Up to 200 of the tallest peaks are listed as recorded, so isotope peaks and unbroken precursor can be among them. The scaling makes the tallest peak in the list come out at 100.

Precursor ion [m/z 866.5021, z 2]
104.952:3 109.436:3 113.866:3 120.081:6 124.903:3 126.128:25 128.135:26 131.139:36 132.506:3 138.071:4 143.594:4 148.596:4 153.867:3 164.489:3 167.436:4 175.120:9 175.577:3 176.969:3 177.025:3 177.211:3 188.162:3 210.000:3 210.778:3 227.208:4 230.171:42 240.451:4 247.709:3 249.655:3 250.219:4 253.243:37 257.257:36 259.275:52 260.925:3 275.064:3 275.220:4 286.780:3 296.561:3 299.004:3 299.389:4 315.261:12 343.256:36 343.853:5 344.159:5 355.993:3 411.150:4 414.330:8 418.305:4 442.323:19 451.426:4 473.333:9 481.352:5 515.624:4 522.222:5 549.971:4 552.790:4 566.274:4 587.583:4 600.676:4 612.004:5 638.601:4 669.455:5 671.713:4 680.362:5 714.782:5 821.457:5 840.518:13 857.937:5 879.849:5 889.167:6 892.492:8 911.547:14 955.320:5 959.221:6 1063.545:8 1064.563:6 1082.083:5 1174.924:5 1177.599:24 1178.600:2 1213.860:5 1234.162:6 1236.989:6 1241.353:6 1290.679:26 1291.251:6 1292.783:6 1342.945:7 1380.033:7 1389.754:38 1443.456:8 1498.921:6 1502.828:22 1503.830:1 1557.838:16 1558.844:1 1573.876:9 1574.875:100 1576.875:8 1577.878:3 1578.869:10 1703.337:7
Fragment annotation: 175.120 y1 +R, 821.457 y7, 892.492 y8 +A, 1063.545 y10 +GN, 1177.599 y11 +N, 1290.679 y12 +I, 1389.754 y13 +V, 343.256 b1 +[TMT6plex]-L, 442.323 b2 +V, 669.455 b4 +IN, 840.518 b6 +GN, 911.547 b7 +A, 344.159 y3-17, 315.261 a1, 414.330 a2, 120.081 Imm-F, 230.171 intact tag, 126.128 reporter, 128.135 reporter, 131.139 reporter, 1178.600 y11 isotope
Top hit: [TMT6plex]-LVINGNAITVFGER - 0.99
Molecular formula: C75[13C]4H131N20[15N]O22 | Share of listed intensity explained: 38% | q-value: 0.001 | Stretches of unproven order: G5-N6, I8-E13

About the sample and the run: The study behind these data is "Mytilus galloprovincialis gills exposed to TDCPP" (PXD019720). The sample was taken from Mytilus galloprovincialis. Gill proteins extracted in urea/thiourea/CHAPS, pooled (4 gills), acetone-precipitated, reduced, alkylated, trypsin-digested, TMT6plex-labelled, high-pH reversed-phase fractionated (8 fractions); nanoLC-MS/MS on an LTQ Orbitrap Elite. Conditions of this sample: run type: fraction series; material: gills; mixed conditions: control, solvent control (acetone) and TDCPP 10 µg/L at 7 and 28 days; extract: high pH reversed-phase peptide fraction; fraction: fraction 7. Protease: trypsin. The measurements were made on LTQ Orbitrap Elite.